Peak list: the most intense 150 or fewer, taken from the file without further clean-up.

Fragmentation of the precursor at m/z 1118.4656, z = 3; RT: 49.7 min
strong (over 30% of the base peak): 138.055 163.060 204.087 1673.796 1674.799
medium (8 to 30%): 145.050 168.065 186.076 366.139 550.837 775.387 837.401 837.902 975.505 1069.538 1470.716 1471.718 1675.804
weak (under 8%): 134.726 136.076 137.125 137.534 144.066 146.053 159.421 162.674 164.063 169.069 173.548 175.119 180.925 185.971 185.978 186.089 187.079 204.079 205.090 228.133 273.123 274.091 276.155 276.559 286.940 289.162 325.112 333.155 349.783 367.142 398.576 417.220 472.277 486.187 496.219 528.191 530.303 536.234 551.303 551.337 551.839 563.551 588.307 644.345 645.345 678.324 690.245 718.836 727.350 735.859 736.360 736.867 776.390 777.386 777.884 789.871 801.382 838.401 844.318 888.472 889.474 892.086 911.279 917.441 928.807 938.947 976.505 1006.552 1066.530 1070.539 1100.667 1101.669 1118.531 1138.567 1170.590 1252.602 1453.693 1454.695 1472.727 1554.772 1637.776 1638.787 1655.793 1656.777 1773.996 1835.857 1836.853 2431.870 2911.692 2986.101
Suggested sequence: FANYSIMNLQNR, glycosylated (about 1882 Da of glycan, composition uncertain), taking the precursor as the M+1 isotope peak - 0.90
Assigned peaks: 175.12 (y1), 289.16 (y2), 417.22 (y3), 530.30 (y4), 644.35 (y5), 775.39 (y6), 888.47 (y7), 975.51 (y8), 1138.57 (y9), 1252.60 (y10), 333.16 (b3), 496.22 (b4), 678.32 (b6-H2O), 138.06 (ox HexNAc fragment), 144.07 (ox HexNAc fragment), 168.07 (ox HexNAc-2H2O), 186.08 (ox HexNAc-H2O), 204.09 (ox HexNAc), 274.09 (ox NeuAc-H2O), 366.14 (ox HexHexNAc), 528.19 (ox Hex2HexNAc), 735.86 (Y0^2+), 837.40 (Y1^2+), 938.95 (Y2^2+), 1470.72 (Y0), 1673.80 (Y1), 186.09 (internal-AN), 228.13 (internal-NL), 136.08 (immonium Y), 169.07 (ox HexNAc-2H2O iso1), 187.08 (ox HexNAc-H2O iso1), 205.09 (ox HexNAc iso1), 367.14 (ox HexHexNAc iso1), 645.35 (y5 iso1), 736.36 (Y0^2+ iso1), 736.87 (Y0^2+ iso2), 776.39 (y6 iso1), 837.90 (Y1^2+ iso1), 838.40 (Y1^2+ iso2), 889.47 (y7 iso1), 976.51 (y8 iso1), 1471.72 (Y0 iso1), 1472.73 (Y0 iso2), 1674.80 (Y1 iso1), 1675.80 (Y1 iso2)

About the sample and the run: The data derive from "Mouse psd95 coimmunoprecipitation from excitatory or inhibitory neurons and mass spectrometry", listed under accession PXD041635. The sample was taken from Mus musculus. Recorded for this sample: genotype: PSD95-GFP knock-in, Cre in vGAT inhibitory neurons; neuron type: inhibitory; extract: GFP nanobody pull-down of PSD95 complexes. enzyme=trypsin. Instrument = LTQ; fragmentation = HCD.